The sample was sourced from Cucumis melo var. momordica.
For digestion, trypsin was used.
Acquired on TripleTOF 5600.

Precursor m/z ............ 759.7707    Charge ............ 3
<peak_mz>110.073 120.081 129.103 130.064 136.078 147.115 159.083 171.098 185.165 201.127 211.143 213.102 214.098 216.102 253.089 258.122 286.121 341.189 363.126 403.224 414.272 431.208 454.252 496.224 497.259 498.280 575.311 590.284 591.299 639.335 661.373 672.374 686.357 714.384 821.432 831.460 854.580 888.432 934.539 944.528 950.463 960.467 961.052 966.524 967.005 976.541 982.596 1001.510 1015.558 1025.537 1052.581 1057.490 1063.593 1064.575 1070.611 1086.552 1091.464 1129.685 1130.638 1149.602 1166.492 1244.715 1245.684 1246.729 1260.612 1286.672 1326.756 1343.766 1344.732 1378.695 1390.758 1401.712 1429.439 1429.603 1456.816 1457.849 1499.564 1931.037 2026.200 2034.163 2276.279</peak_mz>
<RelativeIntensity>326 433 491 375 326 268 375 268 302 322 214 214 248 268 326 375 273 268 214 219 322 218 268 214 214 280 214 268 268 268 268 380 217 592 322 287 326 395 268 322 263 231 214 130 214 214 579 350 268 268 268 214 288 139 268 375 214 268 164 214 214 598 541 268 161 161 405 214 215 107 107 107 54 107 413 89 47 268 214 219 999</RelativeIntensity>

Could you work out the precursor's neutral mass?
First m/z − 1.00728, then × 3: 2276.290 Da.

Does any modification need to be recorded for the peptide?
The answer is no.

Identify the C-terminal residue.
The residue is lysine (K).

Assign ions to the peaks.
{"imm. H": 110.07, "imm. F": 120.08, "y1-H2O": 129.10, "y1": 147.12, "b2": 253.09, "b4": 496.22, "b5-H2O": 591.30, "y11^2": 672.37, "b8": 934.54, "y8": 982.60, "y18^2": 1070.61, "y9": 1129.69, "b10-H2O": 1130.64, "y10": 1244.72, "y11-NH3": 1326.76, "y11": 1343.77, "b17": 2034.16}

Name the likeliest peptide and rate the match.
HDDKLVLLVDFENIIRLPK
Estimated probability: 99%
Other candidates: -

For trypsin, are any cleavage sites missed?
The enzyme failed to cut after K4 and R16, giving a count of 2.

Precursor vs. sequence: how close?
By calculation the m/z is 759.7704, which means an error of +0.4 ppm.

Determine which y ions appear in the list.
y1, y8, y9, y10, y11 and y18.